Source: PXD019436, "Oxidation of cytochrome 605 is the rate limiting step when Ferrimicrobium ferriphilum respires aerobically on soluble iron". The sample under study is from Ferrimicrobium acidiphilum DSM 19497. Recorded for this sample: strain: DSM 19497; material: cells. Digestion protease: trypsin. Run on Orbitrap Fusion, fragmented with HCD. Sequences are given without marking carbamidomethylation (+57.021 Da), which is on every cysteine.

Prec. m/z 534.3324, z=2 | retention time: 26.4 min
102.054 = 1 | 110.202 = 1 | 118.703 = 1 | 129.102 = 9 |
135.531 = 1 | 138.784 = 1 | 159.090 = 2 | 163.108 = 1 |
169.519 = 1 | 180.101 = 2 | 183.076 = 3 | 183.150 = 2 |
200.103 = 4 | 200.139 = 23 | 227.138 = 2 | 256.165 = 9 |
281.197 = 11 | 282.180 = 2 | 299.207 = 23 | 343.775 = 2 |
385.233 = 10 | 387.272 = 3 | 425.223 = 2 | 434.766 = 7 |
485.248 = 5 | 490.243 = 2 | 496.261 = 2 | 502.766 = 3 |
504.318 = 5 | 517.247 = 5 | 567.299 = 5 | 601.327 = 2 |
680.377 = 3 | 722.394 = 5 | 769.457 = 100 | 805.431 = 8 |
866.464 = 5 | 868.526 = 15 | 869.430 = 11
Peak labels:
200.139 → b2
281.197 → b3-H2O
282.180 → b3-NH3
299.207 → b3
385.233 → y7^2
387.272 → y3
434.766 → y8^2
769.457 → y7
868.526 → y8
Assignment: AKVPGIDLVR (confidence 90%)
Elemental formula: C48H86N14O13
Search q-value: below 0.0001
Source protein: Glutamate-1-semialdehyde 2,1-aminomutase (hemL, A0A0D8FXG7)
Organism: Ferrimicrobium acidiphilum
Order not fixed by the main ion series: A1-K2, P4-D7, L8-R10